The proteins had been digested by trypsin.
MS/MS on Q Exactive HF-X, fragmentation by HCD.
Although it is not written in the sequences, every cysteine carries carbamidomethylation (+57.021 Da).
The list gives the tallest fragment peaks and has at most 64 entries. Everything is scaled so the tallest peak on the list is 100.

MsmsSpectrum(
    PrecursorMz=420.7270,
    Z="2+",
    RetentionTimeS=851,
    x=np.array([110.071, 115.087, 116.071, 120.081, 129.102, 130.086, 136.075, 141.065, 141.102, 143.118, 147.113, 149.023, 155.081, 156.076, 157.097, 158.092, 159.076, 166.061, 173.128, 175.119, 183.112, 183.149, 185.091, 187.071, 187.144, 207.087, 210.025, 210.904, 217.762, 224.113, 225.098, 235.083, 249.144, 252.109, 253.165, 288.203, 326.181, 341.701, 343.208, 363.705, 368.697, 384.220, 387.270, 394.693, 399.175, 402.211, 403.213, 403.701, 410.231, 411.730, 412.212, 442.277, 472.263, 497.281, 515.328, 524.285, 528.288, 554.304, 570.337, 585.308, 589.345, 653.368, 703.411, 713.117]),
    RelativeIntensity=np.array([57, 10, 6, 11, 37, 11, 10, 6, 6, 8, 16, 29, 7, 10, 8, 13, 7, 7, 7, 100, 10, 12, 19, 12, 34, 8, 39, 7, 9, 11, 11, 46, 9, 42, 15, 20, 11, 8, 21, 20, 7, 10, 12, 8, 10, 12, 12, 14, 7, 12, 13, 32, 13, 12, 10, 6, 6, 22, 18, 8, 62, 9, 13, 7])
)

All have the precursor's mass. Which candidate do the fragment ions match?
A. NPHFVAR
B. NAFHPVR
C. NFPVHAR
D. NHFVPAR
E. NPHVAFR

D
Compare the matched b and y ions: 2 for A, 2 for B, 2 for C, 7 for D and 2 for E.

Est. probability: 99%
Explained peaks: immonium H = 110.071, immonium F = 120.081, y1-17 = 158.092, y1 = 175.119, a2 = 224.113, b2-17 = 235.083, b2 = 252.109, y3-17 = 326.181, y3 = 343.208, y6^2+ = 363.705, b3 = 399.175, precursor-17^2+ = 412.212, y4 = 442.277, y5 = 589.345